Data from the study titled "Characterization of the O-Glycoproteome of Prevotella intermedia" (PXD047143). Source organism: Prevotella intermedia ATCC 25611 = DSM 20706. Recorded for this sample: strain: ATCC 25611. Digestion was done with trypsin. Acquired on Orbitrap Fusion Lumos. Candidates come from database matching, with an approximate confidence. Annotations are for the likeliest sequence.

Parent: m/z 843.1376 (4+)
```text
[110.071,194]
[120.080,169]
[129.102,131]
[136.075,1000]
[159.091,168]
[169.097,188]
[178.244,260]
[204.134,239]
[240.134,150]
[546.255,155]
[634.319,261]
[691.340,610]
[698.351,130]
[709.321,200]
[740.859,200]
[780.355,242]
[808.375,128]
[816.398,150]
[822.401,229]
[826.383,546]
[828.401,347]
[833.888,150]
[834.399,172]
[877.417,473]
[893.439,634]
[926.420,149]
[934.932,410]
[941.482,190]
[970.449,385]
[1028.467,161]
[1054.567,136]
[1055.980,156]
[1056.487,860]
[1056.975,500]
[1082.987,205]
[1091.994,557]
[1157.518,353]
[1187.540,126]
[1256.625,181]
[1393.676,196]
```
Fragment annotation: 110.071 is immonium H; 120.080 is immonium F; 129.102 is y1-H2O; 136.075 is immonium Y; 159.091 is immonium W; 169.097 is b2; 204.134 is y2; 240.134 is b3; 546.255 is internal PAFTE; 634.319 is y6; 691.340 is y7; 709.321 is internal PAFTEY; 740.859 is y14^2; 780.355 is b7; 828.401 is y8; 877.417 is y16^2; 893.439 is b8; 941.482 is y9; 1054.567 is y10; 1055.980 is y20^2; 1056.487 is y20^2 isotope; 1082.987 is y21-NH3^2; 1187.540 is b10; 1256.625 is y12; 1393.676 is y13
Candidate peptides:
- APAFTEYLYMAGDANSWSHSDILHGPAFDGK picked at isotope +1, good, 90%
Elemental formula: C153H214N38O47S
Monoisotopic mass: 3367.5244 Da
Explained intensity: 63%
Cleavages seen: 16 of 30
Precursor neutral mass: 3368.521 Da (M+1 peak)